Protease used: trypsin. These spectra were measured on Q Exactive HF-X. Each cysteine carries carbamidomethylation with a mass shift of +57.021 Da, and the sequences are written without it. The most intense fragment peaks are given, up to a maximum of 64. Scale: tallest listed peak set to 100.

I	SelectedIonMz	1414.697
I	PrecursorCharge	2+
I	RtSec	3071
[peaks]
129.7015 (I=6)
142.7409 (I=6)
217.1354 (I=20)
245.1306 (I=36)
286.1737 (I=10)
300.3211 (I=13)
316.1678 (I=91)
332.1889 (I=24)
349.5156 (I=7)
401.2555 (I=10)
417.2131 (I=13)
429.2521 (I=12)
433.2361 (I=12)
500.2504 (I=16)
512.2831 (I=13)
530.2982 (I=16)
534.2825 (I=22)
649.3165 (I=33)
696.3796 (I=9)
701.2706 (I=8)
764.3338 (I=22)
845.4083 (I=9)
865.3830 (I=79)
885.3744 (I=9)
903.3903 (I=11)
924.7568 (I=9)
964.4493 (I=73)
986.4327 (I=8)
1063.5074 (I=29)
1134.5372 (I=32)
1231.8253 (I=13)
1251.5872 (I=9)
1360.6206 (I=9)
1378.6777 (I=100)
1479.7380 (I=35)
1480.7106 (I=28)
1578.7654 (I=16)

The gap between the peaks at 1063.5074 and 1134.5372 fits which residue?
The spacing comes out at 71.0298. That corresponds to alanine (A), residue mass 71.0371.

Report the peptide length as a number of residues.
The peptide has 28 residues.

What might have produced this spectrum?
MIAITTTSGTGSEVTPFAVVTDDTTGQK - confident, 99%

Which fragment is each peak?
a2 = 217.1354; b2 = 245.1306; internal-AIT = 286.1737; b3 = 316.1678; y3 = 332.1889; a4 = 401.2555; internal-TPFA = 417.2131; b4 = 429.2521; y4 = 433.2361; b5-H2O = 512.2831; b5 = 530.2982; y5 = 534.2825; y6 = 649.3165; y7 = 764.3338; y16-H2O++ = 845.4083; y8 = 865.3830; y9 = 964.4493; y10 = 1063.5074; y11 = 1134.5372; y13 = 1378.6777; y14 = 1479.7380; y15 = 1578.7654

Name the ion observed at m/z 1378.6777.
You are looking at y13 at m/z 1378.6777, which corresponds to the last 13 residues (PFAVVTDDTTGQK), charge 1+.